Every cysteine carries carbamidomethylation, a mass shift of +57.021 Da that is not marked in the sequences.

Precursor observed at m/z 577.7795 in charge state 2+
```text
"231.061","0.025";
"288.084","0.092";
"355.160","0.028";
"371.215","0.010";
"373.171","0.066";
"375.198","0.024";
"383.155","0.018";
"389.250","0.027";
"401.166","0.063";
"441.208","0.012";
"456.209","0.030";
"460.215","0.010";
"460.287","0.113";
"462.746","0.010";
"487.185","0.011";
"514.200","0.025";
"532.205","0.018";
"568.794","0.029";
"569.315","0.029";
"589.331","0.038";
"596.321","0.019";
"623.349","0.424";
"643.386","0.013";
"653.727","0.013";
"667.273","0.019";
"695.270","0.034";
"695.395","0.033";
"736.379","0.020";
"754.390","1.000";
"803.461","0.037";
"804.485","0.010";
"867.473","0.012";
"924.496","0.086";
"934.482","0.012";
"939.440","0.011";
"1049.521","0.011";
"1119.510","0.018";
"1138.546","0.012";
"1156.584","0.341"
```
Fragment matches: b2 at 231.061, b3 at 288.084, a4 at 373.171, b4-H2O at 383.155, y2 at 389.250, b4 at 401.166, y3 at 460.287, y7++ at 462.746, b5-H2O at 514.200, b5 at 532.205, y4 at 623.349, a6 at 667.273, b6 at 695.270, y5 at 754.390, y6 at 867.473, y7 at 924.496
Best hit: DDGIMYAK(hib)R
Confidence: good
Alternatives: none
PTMs: hydroxyisobutyrylation on K8 | Monoisotopic mass: 1153.5438 Da | Matched intensity: 73% | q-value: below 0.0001 | Measured neutral mass: 1153.544 Da | Stretches of unproven order: K8-R9

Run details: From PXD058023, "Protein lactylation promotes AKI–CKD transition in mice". The sample under study is from Mus musculus. Sample conditions: material: kidney. Protease used: trypsin. MS/MS acquired on timsTOF Pro. Fragment m/z values are singly charged equivalents where a charge could be assigned, and as recorded otherwise.